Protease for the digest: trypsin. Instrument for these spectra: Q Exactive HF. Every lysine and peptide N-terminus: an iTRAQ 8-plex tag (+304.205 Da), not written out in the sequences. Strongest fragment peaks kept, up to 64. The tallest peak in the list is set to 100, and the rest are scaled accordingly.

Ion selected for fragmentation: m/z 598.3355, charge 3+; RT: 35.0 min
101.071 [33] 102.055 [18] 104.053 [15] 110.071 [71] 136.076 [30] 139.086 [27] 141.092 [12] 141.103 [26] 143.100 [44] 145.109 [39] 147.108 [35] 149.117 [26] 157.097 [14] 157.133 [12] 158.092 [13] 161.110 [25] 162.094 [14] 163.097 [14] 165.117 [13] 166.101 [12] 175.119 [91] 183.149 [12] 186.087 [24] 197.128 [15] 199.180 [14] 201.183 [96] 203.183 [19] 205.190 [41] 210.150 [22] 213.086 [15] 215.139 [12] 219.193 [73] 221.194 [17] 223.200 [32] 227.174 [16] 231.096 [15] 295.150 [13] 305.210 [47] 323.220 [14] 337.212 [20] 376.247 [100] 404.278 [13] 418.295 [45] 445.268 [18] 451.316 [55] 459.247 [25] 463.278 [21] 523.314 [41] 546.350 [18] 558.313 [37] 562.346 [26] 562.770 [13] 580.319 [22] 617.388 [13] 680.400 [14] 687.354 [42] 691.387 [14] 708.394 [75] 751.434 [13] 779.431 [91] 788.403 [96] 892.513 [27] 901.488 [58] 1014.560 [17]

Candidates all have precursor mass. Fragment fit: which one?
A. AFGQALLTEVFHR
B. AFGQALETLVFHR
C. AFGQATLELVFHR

A, sequence AFGQALLTEVFHR. Matching the b and y ions to the spectrum gives 12 for A, 10 for B and 8 for C.

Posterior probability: 99%
Interpreted peaks: {"376.247": "b1", "788.403": "y6", "175.119": "y1", "779.431": "b5", "708.394": "b4", "110.071": "imm. H", "901.488": "y7", "305.210": "tag ion", "687.354": "y5", "523.314": "b2", "558.313": "y4", "101.071": "imm. Q", "892.513": "b6", "459.247": "y3", "102.055": "imm. E", "1014.560": "y8", "680.400": "a4", "295.150": "y2-17", "751.434": "a5", "158.092": "y1-17"}